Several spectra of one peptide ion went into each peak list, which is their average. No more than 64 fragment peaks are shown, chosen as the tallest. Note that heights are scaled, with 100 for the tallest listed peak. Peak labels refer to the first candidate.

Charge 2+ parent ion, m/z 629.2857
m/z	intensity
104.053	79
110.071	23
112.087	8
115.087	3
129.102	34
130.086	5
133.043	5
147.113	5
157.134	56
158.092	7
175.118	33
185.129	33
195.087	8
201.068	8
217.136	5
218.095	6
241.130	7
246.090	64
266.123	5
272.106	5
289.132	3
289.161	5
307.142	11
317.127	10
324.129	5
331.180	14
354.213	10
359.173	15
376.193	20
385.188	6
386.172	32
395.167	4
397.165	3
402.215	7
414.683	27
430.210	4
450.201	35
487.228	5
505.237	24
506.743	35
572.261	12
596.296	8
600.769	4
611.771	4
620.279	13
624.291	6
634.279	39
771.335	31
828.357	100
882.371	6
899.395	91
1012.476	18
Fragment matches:
- y1 +R, 175.118
- y3 +GG, 289.161
- y4 +S, 376.193
- y5 +E, 505.237
- y6 +E, 634.279
- y7 +H, 771.335
- y7 2+, 386.172
- y8 +G, 828.357
- y8 2+, 414.683
- y9 +A, 899.395
- y9 2+, 450.201
- y10 +L, 1012.476
- y10 2+, 506.743
- y11 2+ +M, 572.261
- y12 2+ +G, 600.769
- b3 +GGM, 246.090
- b4 +L, 359.173
- b5 +A, 430.210
- b6 +G, 487.228
- b7 +H, 624.291
- b9 +EE, 882.371
- y1-NH3, 158.092
- a3, 218.095
- a4, 331.180
- a5, 402.215
- a7, 596.296
- precursor-H2O 2+, 620.279
- int(LA-CO), 157.134
- int(LA), 185.129
- int(GH), 195.087
- int(AGH), 266.123
- int(GHE), 324.129
- int(AGHE), 395.167
- imm M, 104.053
- imm H, 110.071
- imm R-NH3, 112.087
Rank 1: GGMLAGHEESGGR
How sure: 99%
Also possible: none
Formula: C49H80N18O19S
Calculated monoisotopic mass: 1256.5568 Da
Protein: GMP reductase (guaC, P60560)
Residues the ladder does not order: none

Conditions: The sample is from Escherichia coli. Fragmentation: HCD.